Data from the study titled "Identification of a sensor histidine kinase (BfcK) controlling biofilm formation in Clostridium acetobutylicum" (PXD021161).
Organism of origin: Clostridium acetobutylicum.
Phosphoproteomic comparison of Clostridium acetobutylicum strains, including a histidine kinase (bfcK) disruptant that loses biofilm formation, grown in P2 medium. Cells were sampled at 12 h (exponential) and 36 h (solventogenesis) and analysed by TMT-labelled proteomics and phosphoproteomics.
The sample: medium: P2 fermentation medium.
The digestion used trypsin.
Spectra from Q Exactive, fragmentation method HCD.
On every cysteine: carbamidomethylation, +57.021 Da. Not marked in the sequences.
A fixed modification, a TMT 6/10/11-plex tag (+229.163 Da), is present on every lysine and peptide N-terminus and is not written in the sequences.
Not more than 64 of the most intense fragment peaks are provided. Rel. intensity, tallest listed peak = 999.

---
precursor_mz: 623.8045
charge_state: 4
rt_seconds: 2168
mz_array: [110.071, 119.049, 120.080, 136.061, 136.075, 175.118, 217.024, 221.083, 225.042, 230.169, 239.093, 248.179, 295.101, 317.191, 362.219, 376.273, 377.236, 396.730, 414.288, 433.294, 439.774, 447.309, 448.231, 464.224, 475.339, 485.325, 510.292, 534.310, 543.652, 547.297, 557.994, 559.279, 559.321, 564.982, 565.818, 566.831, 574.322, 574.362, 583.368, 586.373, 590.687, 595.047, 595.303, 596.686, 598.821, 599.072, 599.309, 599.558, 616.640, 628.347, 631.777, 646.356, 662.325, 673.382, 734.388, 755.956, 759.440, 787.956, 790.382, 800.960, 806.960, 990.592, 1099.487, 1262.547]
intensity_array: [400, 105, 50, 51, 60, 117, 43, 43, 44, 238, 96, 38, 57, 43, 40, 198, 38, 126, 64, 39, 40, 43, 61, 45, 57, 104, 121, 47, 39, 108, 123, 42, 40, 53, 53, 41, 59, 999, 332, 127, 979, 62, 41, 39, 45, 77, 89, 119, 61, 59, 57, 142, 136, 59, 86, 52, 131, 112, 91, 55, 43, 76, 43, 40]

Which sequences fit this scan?
ALATHS[Phospho]LNIYGDHQDVMAAR
Match probability: 99%
Next best: -

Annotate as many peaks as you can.
110.071 = imm. H; 136.075 = imm. Y; 175.118 = y1; 230.169 = tag ion; 317.191 = y3; 362.219 = b5²⁺; 396.730 = b6-H3PO4²⁺; 414.288 = b2; 448.231 = y4; 464.224 = y8²⁺; 485.325 = b3; 510.292 = b8-H3PO4²⁺; 547.297 = y5; 559.279 = b8²⁺; 566.831 = b9-H3PO4²⁺; 586.373 = b4; 599.309 = prec-H3PO4⁴⁺; 599.558 = prec-H3PO4⁴⁺ isotope; 631.777 = y11²⁺; 662.325 = y6; 734.388 = b12-H3PO4²⁺; 790.382 = y7; 1099.487 = y10; 1262.547 = y11